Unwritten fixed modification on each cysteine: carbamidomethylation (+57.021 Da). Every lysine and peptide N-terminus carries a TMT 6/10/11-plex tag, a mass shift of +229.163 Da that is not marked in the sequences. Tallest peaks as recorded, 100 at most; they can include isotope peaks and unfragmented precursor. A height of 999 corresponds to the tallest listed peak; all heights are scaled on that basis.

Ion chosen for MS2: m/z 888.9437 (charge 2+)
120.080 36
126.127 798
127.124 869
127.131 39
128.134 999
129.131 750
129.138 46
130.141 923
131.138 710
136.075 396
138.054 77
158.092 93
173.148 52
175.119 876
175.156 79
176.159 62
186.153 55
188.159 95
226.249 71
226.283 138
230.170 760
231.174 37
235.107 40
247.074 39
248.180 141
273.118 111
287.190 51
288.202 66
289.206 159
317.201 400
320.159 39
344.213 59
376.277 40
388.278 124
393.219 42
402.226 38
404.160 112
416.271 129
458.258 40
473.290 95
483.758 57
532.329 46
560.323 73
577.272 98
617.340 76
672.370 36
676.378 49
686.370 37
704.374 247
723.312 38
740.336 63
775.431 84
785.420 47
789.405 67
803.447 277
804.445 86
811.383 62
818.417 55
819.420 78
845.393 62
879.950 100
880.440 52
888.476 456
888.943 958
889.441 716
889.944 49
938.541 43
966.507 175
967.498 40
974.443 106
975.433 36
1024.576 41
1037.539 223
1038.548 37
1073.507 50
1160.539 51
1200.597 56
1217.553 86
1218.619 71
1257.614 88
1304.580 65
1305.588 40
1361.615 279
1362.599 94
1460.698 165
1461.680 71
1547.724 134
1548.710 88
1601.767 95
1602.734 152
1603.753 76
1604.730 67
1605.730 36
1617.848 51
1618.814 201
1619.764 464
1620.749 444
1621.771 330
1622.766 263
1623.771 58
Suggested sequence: SVGSGSVYAYGVMDR (0.99)
Modifications: only the fixed ones
Formula: C74[13C]4H122N19[15N]O25S
Theoretical neutral mass: 1775.8715 Da
Precursor error: +0.7 ppm
Intensity explained: 74%
Bond coverage: 12 of 14
Protein match: Proteasome subunit beta type-5 (PSMB5, P28074)
Measured neutral mass: 1775.873 Da
Specificity: one end was not made by the enzyme
Residues whose order the peaks leave open: V12-D14
Fragment ions:
128.134  reporter ion
888.943  precursor++
130.141  reporter ion
175.119  y1
127.124  reporter ion
126.127  reporter ion
230.170  cleaved tag
129.131  reporter ion
889.441  precursor++ isotope
131.138  reporter ion
317.201  b1
136.075  imm(Y)
1361.615  y13
803.447  b7
704.374  b6
1037.539  b9
966.507  b8
1460.698  y14
289.206  a1
1602.734  b14
416.271  b2
388.278  a2
404.160  y3-NH3
273.118  y2-NH3
974.443  y8
879.950  precursor-H2O++
577.272  y5
473.290  b3
158.092  y1-NH3
1257.614  b11
1217.553  y11
804.445  b7 isotope
617.340  b5
560.323  b4
1304.580  y12
740.336  y6
811.383  y7
1200.597  b10
880.440  precursor-NH3++
1160.539  y10
1073.507  y9
676.378  a6
889.944  precursor++ 2nd isotope
785.420  b7-H2O
532.329  a4
129.138  reporter ion
235.107  int(YA)
1305.588  y12 isotope
127.131  reporter ion
247.074  int(MD)
320.159  int(YGV)
723.312  y6-NH3
1038.548  b9 isotope
686.370  b6-H2O
231.174  cleaved tag isotope

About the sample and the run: Biological source: Homo sapiens. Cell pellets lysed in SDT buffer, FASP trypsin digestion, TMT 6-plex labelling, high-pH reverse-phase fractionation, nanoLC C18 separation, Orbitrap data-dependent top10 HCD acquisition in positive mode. Sample conditions: strain: SaOS-2; material: osteosarcoma cells; tmt mix: MST4 overexpression and empty vector control, three replicates each. Proteolysis: trypsin. Recorded with HCD fragmentation (instrument: Orbitrap Fusion).